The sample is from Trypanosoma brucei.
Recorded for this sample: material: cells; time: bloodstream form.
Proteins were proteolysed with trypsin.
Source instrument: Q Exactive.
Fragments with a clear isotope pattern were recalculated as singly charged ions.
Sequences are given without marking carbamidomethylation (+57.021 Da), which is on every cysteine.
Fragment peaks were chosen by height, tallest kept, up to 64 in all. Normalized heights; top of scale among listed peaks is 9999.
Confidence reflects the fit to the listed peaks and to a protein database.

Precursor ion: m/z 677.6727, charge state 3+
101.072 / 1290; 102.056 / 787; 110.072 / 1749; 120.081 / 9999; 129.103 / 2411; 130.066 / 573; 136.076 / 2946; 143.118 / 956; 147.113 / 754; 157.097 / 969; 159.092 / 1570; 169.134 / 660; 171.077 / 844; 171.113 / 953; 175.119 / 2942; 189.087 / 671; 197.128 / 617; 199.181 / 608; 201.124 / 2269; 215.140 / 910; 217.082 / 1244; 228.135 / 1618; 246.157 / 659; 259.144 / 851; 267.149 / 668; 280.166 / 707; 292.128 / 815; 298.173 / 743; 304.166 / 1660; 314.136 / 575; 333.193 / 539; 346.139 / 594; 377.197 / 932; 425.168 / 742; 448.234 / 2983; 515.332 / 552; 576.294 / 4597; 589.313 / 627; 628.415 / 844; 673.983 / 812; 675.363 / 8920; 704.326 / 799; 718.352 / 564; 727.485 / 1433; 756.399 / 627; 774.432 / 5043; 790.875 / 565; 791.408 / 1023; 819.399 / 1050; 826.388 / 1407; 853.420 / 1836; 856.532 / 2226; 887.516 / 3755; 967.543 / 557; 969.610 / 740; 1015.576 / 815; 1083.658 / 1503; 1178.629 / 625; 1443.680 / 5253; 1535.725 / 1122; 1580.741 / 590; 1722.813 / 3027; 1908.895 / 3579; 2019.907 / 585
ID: GVFFGDTEYQLVVQAMAR (99%)
Mods: none
Molecular formula: C92H139N23O27S
Monoisotopic mass: 2029.9931 Da
Bond coverage: 12 of 17
Observed mass: 2029.996 Da
Matched peaks:
| m/z | ion |
|---|---|
| 101.072 | imm. Q |
| 102.056 | imm. E |
| 120.081 | imm. F |
| 129.103 | a2 |
| 136.076 | imm. Y |
| 157.097 | b2 |
| 175.119 | y1 |
| 189.087 | internal-DT-CO |
| 217.082 | internal-DT |
| 228.135 | internal-VQ |
| 246.157 | y2 |
| 292.128 | internal-YQ |
| 304.166 | b3 |
| 377.197 | y3 |
| 448.234 | y4 |
| 576.294 | y5 |
| 675.363 | y6 |
| 774.432 | y7 |
| 887.516 | y8 |
| 1015.576 | y9 |
| 1178.629 | y10 |